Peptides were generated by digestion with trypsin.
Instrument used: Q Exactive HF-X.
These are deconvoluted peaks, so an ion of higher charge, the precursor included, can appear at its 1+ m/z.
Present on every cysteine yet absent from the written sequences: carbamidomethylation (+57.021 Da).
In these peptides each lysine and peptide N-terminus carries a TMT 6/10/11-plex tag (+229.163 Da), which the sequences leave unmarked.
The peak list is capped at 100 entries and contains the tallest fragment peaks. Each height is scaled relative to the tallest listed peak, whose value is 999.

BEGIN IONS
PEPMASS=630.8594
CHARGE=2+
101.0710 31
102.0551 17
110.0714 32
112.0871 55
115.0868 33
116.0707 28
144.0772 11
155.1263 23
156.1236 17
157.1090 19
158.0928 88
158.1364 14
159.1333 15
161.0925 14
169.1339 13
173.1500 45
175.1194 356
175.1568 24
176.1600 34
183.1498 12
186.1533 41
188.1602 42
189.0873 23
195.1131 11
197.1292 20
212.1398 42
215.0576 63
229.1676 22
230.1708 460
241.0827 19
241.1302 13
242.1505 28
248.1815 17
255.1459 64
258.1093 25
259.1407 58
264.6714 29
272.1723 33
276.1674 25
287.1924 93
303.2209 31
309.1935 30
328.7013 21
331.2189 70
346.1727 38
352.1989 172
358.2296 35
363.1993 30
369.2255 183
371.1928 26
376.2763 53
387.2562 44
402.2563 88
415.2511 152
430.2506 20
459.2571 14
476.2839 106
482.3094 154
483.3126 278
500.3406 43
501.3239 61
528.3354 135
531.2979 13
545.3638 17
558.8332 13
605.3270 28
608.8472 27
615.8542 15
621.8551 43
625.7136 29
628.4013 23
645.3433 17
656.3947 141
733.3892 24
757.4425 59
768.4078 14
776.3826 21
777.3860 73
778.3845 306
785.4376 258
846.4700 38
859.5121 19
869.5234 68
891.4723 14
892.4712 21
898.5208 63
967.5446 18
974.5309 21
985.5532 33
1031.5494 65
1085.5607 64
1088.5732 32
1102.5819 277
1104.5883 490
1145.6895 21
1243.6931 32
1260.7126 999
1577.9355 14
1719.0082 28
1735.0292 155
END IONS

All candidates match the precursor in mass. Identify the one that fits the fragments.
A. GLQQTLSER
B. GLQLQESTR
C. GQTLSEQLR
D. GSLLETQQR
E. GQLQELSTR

GQLQELSTR, candidate E. Matched fragment ions of the b and y series: 8 for A, 9 for B, 5 for C, 3 for D and 15 for E.

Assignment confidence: 0.99
Ion assignments: 101.07 [imm Q], 102.06 [imm E], 112.09 [imm R-17], 157.11 [y1-18], 158.09 [y1-17], 175.12 [y1], 230.17 [whole tag], 259.14 [y2-17], 276.17 [y2], 287.19 [b1], 346.17 [y3-17], 363.20 [y3], 371.19 [int LQE], 387.26 [a2], 415.25 [b2], 459.26 [y4-17], 476.28 [y4], 500.34 [a3], 528.34 [b3], 605.33 [y5], 621.86 [parent-18^2], 628.40 [a4], 656.39 [b4], 733.39 [y6], 757.44 [a5], 768.41 [b5-17], 785.44 [b5], 846.47 [y7], 898.52 [b6], 967.54 [b7-18], 974.53 [y8], 985.55 [b7], 1260.71 [parent]